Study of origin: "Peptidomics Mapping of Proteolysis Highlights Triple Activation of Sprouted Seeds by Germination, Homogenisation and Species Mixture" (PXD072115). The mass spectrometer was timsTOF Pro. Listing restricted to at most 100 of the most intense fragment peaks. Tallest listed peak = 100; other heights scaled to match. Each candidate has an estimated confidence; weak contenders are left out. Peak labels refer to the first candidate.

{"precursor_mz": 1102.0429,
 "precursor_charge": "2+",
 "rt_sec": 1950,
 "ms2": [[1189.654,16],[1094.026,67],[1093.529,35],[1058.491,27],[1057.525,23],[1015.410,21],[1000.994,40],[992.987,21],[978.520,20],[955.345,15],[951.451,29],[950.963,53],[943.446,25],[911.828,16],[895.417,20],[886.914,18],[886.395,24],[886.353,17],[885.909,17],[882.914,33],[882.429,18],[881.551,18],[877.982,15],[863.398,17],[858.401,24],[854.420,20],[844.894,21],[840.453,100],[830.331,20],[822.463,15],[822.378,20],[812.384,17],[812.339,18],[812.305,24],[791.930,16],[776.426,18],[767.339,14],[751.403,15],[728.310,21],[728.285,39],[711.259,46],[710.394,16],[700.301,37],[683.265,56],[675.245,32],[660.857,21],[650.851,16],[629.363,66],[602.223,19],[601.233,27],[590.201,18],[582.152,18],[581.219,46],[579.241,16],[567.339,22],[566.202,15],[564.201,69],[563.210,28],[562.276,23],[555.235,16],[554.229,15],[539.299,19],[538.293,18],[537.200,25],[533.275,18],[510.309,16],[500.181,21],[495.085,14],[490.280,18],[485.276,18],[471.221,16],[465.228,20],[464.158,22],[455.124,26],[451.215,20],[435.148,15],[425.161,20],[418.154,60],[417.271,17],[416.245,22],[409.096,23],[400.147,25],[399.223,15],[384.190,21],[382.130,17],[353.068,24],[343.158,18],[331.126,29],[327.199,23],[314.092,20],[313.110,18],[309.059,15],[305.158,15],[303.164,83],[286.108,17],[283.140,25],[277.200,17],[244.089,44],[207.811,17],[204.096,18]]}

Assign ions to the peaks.
ion	m/z
y2	204.10
y3	303.16
y4	416.25
y7	629.36
y9	840.45
y12	1189.65
b2	244.09
b3	331.13
b4	418.15
b5	581.22
b6	728.29
b8	886.35
b16²⁺	844.89
b18²⁺	950.96
b20²⁺	1057.53
y4-NH3	399.22
y13-NH3²⁺	650.85
b3-H2O	313.11
b3-NH3	314.09
b4-H2O	400.15
b5-H2O	563.21
b5-NH3	564.20
b6-NH3	711.26
b7-NH3	812.31
b17-NH3²⁺	885.91
prec-NH3²⁺	1093.53
internal IVN	327.20
internal PNGGVI	538.29
prec-NH3²⁺ isotope	1094.03

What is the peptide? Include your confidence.
#1 QDSSYFTGQVLHPNGGVIVNA 90%
#2 DQSSYFTGQVLHPNGGVIVNA 10%
The order of two neighbouring residues is in doubt.

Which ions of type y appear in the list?
y2, y3, y4, y7, y9 and y12.

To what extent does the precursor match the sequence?
A theoretical m/z of 1102.0425 puts the error at +0.3 ppm.